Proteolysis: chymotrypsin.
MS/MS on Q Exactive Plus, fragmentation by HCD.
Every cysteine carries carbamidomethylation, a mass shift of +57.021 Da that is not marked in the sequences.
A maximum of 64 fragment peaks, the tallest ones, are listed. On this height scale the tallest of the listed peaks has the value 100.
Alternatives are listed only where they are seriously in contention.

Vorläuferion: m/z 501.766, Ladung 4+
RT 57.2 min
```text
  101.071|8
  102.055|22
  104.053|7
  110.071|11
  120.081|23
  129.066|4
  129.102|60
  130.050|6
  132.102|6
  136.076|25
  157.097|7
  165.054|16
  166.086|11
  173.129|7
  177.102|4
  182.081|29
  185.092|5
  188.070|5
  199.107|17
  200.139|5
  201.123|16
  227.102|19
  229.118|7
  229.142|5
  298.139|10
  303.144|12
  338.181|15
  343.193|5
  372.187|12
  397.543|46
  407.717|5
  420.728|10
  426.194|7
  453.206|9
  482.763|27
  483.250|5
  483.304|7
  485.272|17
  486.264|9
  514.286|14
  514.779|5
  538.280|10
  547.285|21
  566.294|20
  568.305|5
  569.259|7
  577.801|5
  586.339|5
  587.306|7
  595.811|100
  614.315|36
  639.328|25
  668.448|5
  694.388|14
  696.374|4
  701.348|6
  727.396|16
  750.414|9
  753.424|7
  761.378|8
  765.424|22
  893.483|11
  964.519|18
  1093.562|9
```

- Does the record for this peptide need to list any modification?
  Negative.

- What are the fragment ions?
  y1 +Y at 182.08 | y2 +R at 338.18 | y3 +D at 453.21 | y4 +I at 566.29 | y5 +K at 694.39 | y6 +A at 765.42 | y7 +Q at 893.48 | y8 +A at 964.52 | y8++ at 482.76 | y9 +E at 1093.56 | y9++ at 547.29 | y10++ +P at 595.81 | y10+++ at 397.54 | y11++ +S at 639.33 | b2 +GA at 129.07 | b4 +KD at 372.19 | b5 +I at 485.27 | b6 +E at 614.32 | b7 +L at 727.40 | b8++ +S at 407.72 | y9-H2O++ at 538.28 | b3-H2O++ at 120.08 | a2 at 101.07 | internal-SP-CO at 157.10 | internal-LS-CO at 173.13 | internal-SP at 185.09 | internal-PE-CO at 199.11 | internal-AK at 200.14 | internal-LS at 201.12 | internal-PE at 227.10 | internal-DI at 229.12 | internal-PEA at 298.14 | internal-PEAQ at 426.19 | E immonium at 102.06 | Y immonium at 136.08

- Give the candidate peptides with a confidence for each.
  {"GAKDIELSPEAQAKIDRY": "99%"}